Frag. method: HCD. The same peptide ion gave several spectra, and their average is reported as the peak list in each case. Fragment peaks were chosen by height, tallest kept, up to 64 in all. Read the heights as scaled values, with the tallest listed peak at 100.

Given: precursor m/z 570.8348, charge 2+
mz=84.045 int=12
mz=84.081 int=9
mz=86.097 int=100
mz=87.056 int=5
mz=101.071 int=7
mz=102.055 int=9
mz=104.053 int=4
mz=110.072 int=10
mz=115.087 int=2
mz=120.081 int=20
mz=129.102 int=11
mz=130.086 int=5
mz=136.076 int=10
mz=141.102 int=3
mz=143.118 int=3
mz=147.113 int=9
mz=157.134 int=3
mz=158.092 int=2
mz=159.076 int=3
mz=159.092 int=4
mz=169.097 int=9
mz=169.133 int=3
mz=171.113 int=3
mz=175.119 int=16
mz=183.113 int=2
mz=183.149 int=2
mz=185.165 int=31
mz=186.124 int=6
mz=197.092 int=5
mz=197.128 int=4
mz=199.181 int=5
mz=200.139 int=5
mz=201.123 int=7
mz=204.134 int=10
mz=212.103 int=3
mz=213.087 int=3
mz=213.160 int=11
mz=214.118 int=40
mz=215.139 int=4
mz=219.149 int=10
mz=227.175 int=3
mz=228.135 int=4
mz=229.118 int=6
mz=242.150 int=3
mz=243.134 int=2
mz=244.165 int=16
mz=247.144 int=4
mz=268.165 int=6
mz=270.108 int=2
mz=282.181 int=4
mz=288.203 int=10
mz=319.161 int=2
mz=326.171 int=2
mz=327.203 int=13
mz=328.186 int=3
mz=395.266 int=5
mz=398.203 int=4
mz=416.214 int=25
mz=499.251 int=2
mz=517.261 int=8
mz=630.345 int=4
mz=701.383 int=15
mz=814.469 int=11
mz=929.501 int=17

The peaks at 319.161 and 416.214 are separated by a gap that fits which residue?
The residue matching the gap of 97.053 is proline (P), residue mass 97.053.

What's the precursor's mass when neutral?
1139.655 Da; that is (m/z − 1.00728) times 2.

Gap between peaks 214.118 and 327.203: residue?
The gap comes to 113.085. The residue that fits is leucine or isoleucine (L/I), residue mass 113.084.

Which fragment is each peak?
- 84.081: K-NH3 immonium
- 86.097: L/I immonium
- 87.056: N immonium
- 129.102: y1-H2O
- 130.086: y1-NH3
- 147.113: y1
- 186.124: a2
- 197.092: b2-NH3
- 197.128: LT-H2O internal
- 199.181: LI-CO internal
- 200.139: NL-CO internal
- 204.134: y2
- 213.087: PD internal
- 214.118: b2
- 215.139: LT internal
- 227.175: LI internal
- 228.135: NL internal
- 270.108: PDG internal
- 319.161: y3
- 327.203: b3
- 398.203: y4-H2O
- 416.214: y4
- 499.251: y5-H2O
- 517.261: y5
- 630.345: y6
- 701.383: y7
- 814.469: y8

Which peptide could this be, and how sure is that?
VNLIALTPDGK, very strong, 99%

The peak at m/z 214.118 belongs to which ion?
m/z 214.118 is identified as b2, representing the first 2 residues (VN), charge 1+.

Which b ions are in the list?
b2 and b3.

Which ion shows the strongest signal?
For m/z 86.097, the assignment is L/I immonium: the immonium ion of leucine or isoleucine.